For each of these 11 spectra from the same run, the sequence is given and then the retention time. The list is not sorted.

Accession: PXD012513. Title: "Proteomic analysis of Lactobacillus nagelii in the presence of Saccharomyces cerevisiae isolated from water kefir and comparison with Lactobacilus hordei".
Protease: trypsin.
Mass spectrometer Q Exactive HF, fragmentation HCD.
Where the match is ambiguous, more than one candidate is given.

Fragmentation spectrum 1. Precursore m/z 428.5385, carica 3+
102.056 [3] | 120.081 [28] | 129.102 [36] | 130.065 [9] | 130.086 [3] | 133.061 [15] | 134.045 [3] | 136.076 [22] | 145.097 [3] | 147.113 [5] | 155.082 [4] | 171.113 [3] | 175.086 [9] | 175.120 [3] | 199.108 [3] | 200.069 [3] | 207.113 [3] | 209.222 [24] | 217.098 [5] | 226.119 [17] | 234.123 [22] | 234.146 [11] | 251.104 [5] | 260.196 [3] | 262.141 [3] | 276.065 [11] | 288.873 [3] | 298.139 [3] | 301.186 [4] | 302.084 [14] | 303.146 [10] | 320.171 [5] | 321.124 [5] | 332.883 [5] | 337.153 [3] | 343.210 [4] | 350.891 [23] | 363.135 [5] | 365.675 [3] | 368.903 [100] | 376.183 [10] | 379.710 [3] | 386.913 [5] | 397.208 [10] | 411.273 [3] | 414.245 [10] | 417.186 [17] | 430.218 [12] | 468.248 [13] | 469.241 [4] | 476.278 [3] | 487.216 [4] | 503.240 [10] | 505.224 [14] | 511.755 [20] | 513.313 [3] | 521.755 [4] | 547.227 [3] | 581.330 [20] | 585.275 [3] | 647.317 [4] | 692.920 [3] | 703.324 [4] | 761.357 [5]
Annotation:
* 120.081 = imm F
* 234.123 = a2
* 136.076 = imm Y
* 511.755 = y8^2
* 505.224 = y4
* 430.218 = y7^2
* 503.240 = y8-NH3^2
* 376.183 = y3
* 703.324 = y6
* 487.216 = y4-H2O
* 262.141 = y2
* 585.275 = y9^2
* 134.045 = y1
* 102.056 = imm E
Match: NFYRPTENKD
How sure: firm, 99%
Eluted at 31.9 min

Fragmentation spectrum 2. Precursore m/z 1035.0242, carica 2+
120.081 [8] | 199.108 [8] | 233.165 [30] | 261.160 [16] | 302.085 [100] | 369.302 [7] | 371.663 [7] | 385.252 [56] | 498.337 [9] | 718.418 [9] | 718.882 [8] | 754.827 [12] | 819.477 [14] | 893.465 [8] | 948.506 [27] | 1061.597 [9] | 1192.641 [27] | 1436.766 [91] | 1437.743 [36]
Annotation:
* 1436.766 = y12
* 385.252 = y3
* 233.165 = a2
* 948.506 = y8
* 1192.641 = y10
* 261.160 = b2
* 819.477 = y7
* 718.418 = y6
* 498.337 = y4
* 1061.597 = y9
* 718.882 = y12^2
* 120.081 = imm F
Match: LFEDQPFMIETGYIPIR
How sure: firm, 99%
Eluted at 113.6 min

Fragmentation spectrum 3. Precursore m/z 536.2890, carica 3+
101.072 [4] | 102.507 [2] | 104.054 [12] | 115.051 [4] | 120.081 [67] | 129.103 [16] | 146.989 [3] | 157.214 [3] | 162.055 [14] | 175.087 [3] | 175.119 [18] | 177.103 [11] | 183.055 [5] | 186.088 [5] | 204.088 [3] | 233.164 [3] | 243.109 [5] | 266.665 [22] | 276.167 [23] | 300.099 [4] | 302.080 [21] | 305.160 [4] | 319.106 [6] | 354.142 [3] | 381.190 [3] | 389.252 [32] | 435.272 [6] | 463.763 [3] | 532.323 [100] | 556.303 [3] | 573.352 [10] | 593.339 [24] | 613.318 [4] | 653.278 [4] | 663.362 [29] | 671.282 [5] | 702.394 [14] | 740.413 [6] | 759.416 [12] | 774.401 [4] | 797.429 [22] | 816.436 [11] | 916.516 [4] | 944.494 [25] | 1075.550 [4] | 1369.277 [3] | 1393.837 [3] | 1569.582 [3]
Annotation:
* 532.323 = y4
* 120.081 = b2-NH3^2
* 663.362 = y5
* 944.494 = b9
* 266.665 = y4^2
* 175.119 = y1
* 702.394 = b6
* 104.054 = imm M
* 759.416 = b7
* 816.436 = b8
* 573.352 = b5
* 435.272 = y3
* 243.109 = internal GGQ
* 186.088 = internal GQ
* 101.072 = imm Q
* 115.051 = internal GG
* 305.160 = y2-NH3
* 774.401 = y6-NH3
Match: VRLGFEGGQMPLFR
How sure: firm, 99%
Eluted at 90.9 min

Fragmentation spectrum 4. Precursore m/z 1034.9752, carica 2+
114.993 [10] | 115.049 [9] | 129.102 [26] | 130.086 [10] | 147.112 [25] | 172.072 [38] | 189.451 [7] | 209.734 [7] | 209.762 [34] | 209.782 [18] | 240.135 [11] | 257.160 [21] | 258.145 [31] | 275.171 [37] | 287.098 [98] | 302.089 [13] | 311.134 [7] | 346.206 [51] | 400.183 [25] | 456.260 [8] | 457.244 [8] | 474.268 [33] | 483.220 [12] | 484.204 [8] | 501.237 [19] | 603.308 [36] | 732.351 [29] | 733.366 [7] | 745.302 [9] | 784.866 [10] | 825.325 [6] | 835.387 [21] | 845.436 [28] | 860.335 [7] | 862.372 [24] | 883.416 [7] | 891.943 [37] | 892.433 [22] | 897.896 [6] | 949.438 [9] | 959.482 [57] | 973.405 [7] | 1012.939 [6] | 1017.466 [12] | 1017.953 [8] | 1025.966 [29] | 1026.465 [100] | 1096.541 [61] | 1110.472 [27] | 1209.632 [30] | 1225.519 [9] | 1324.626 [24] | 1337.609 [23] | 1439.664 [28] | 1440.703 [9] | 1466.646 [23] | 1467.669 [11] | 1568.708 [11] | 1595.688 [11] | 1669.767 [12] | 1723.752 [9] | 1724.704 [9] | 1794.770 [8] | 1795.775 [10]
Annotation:
* 1026.465 = precursor-NH3^2
* 287.098 = b3
* 1096.541 = y9
* 959.482 = y8
* 346.206 = y3
* 172.072 = b2
* 891.943 = y15^2
* 275.171 = y2
* 603.308 = y5
* 474.268 = y4
* 258.145 = y2-NH3
* 1209.632 = y10
* 732.351 = y6
* 1025.966 = precursor-H2O^2
* 845.436 = y7
* 1439.664 = y12
* 1110.472 = b10
* 129.102 = y1-H2O
* 147.112 = y1
* 400.183 = b4
* 862.372 = b15^2
* 1324.626 = y11
* 1337.609 = b12
* 1466.646 = b13
* 835.387 = y14^2
* 257.160 = y2-H2O
* 501.237 = b5
* 483.220 = b5-H2O
* 1669.767 = y14
* 1595.688 = b14
* 1568.708 = y13
* 130.086 = y1-NH3
* 1795.775 = b16 isotope
* 784.866 = y13^2
* 1723.752 = b15
* 949.438 = y16^2
* 745.302 = b7
* 484.204 = b5-NH3
* 456.260 = y4-H2O
* 1794.770 = b16
* 457.244 = y4-NH3
* 860.335 = b8
* 973.405 = b9
* 883.416 = y15-NH3^2
* 897.896 = b16^2
Match: NGDLTEDDLHNLEEQAQK
How sure: firm, 98%
Eluted at 72.0 min

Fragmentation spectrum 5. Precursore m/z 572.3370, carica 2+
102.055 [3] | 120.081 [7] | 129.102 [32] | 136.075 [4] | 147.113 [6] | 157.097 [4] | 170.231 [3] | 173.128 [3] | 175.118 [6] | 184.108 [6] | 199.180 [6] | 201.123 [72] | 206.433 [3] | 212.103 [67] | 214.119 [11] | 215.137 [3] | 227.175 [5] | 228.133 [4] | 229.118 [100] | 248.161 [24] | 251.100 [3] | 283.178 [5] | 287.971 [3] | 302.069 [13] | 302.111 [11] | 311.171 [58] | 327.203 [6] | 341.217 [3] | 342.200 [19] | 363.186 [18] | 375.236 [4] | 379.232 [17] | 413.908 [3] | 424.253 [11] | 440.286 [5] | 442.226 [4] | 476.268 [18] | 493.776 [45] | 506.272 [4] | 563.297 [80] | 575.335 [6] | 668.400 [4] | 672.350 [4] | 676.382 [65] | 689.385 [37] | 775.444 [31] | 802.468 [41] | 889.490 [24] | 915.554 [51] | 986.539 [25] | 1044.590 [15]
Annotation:
* 229.118 = b2
* 201.123 = a2
* 915.554 = y8
* 802.468 = y7
* 689.385 = y6
* 129.102 = y1-H2O
* 248.161 = y2
* 342.200 = b3
* 363.186 = y3
* 476.268 = y4
* 1044.590 = y9
* 214.119 = internal NV
* 199.180 = internal IL-CO
* 575.335 = y5
* 147.113 = y1
* 327.203 = internal LNV
* 227.175 = internal IL
* 440.286 = internal ILNV
* 228.133 = internal LN
* 672.350 = y6-NH3
* 442.226 = internal NVID
* 668.400 = b6
* 341.217 = internal ILN
* 102.055 = imm E
Match: VEILNVIDTK
How sure: firm, 99%
Eluted at 85.7 min

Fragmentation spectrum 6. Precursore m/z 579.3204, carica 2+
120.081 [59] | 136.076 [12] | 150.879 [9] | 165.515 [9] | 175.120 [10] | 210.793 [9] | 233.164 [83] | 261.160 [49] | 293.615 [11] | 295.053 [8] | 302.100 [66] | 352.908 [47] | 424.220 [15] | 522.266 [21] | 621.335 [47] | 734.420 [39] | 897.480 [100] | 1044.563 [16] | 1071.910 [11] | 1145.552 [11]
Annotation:
* 897.480 = y7
* 233.164 = a2
* 120.081 = imm F
* 261.160 = b2
* 621.335 = y5
* 734.420 = y6
* 522.266 = y4
* 424.220 = b3
* 136.076 = imm Y
* 175.120 = y1
Match: IFYLVEAFR
How sure: firm, 99%
Eluted at 106.6 min

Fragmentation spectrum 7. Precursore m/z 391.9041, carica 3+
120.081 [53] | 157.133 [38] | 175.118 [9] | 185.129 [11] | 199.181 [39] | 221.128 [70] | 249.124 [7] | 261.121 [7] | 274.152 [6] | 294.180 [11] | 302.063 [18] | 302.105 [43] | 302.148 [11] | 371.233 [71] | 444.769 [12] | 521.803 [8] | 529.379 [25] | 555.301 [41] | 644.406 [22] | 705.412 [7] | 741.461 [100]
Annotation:
* 741.461 = y6
* 371.233 = y6^2
* 221.128 = internal TF-CO
* 120.081 = imm F
* 157.133 = a2
* 529.379 = y4
* 644.406 = y5
* 444.769 = y7^2
* 185.129 = b2
* 175.118 = y1
* 521.803 = y9-H2O^2
* 249.124 = internal TF
Match: IATFPDIIKR
How sure: firm, 99%
Eluted at 74.1 min

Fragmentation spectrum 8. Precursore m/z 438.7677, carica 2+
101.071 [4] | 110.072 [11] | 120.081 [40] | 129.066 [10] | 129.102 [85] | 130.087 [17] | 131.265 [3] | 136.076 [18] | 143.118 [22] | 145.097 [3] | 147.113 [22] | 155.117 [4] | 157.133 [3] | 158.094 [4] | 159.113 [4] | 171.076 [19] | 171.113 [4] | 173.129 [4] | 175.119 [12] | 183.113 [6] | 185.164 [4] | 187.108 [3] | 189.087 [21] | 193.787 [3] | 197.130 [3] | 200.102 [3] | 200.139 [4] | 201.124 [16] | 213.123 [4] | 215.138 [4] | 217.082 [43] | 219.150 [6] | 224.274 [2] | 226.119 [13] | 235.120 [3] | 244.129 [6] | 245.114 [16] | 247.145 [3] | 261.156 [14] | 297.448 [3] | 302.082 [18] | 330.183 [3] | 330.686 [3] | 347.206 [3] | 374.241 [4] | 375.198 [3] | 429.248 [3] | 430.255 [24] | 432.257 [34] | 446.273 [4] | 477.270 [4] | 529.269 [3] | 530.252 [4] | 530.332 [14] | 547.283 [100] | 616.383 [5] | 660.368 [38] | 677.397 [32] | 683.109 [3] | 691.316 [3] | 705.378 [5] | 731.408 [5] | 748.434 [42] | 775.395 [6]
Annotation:
* 129.102 = y1-H2O
* 748.434 = y7
* 120.081 = imm F
* 660.368 = y6-NH3
* 677.397 = y6
* 430.255 = precursor-NH3^2
* 147.113 = y1
* 130.087 = y1-NH3
* 261.156 = y2
* 530.332 = y5
* 244.129 = y2-NH3
* 183.113 = b2-NH3
* 616.383 = b6
* 731.408 = y7-NH3
* 446.273 = b4
* 200.139 = b2
* 374.241 = y3
* 429.248 = b4-NH3
* 330.686 = y6-NH3^2
* 347.206 = b3
* 330.183 = b3-NH3
Match: KAFVGLNK
How sure: firm, 99%
Eluted at 35.9 min

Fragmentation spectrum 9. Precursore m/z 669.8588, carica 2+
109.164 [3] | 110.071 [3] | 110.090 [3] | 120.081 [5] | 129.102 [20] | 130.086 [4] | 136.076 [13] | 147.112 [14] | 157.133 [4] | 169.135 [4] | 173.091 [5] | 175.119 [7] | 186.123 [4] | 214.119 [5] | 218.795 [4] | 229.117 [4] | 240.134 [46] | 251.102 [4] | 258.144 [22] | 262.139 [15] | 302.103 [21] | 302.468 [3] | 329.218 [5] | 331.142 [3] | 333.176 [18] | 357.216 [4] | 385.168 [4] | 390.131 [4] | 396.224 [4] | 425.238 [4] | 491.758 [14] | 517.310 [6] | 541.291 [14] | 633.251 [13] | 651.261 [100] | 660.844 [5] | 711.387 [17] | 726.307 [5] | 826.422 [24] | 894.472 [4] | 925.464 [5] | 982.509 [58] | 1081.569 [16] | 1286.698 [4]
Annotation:
* 982.509 = y9
* 240.134 = b3-H2O
* 826.422 = y7
* 258.144 = b3
* 711.387 = y6
* 1081.569 = y10
* 491.758 = y9^2
* 541.291 = y10^2
* 175.119 = y1
* 517.310 = y4
* 660.844 = precursor-H2O^2
* 329.218 = a4
* 396.224 = b5-H2O
* 357.216 = b4
* 110.071 = imm H
Match: GSLVGVDGHLQTR
How sure: firm, 99%
Eluted at 50.4 min

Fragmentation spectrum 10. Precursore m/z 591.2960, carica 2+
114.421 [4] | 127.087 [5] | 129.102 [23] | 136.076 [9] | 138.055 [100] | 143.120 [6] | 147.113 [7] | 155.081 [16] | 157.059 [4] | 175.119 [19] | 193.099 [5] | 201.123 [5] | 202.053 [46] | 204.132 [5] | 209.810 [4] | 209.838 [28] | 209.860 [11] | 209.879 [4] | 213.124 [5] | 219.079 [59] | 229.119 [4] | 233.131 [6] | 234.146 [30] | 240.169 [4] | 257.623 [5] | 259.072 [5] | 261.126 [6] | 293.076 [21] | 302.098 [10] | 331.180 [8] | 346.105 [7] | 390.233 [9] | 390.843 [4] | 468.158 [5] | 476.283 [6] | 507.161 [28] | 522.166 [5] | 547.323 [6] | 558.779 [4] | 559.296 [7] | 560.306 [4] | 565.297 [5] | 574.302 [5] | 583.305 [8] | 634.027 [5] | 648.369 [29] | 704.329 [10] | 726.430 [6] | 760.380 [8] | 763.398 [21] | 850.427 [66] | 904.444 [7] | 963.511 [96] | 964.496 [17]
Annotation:
* 963.511 = y9
* 850.427 = y8
* 219.079 = b2
* 648.369 = y6
* 763.398 = y7
* 175.119 = y1
* 155.081 = b2-CH4SO
* 559.296 = precursor-CH4SO^2
* 476.283 = y4
* 547.323 = y5
Match: AM(ox)LSDTATTVR
How sure: firm, 99%
Eluted at 38.3 min

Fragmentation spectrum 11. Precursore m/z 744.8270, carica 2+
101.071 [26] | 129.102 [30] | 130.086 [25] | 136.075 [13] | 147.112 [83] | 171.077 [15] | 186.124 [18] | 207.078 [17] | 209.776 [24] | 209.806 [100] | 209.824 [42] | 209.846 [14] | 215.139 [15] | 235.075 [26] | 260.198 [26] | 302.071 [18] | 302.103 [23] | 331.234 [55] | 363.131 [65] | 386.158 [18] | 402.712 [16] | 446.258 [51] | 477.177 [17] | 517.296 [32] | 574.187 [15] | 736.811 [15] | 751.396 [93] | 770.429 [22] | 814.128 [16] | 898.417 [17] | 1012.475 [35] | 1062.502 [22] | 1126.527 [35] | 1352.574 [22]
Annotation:
* 751.396 = y7
* 147.112 = y1
* 363.131 = b3
* 331.234 = y3
* 446.258 = y4
* 1012.475 = y9
* 1126.527 = y10
* 517.296 = y5
* 129.102 = y1-H2O
* 101.071 = imm Q
* 235.075 = b2
* 260.198 = y2
* 130.086 = y1-NH3
* 477.177 = b4
* 207.078 = a2
* 171.077 = b2-CH4SO
* 574.187 = b5-NH3
Match: M(ox)SQNNM(ox)SFADALK
How sure: firm, 99%
Eluted at 56.5 min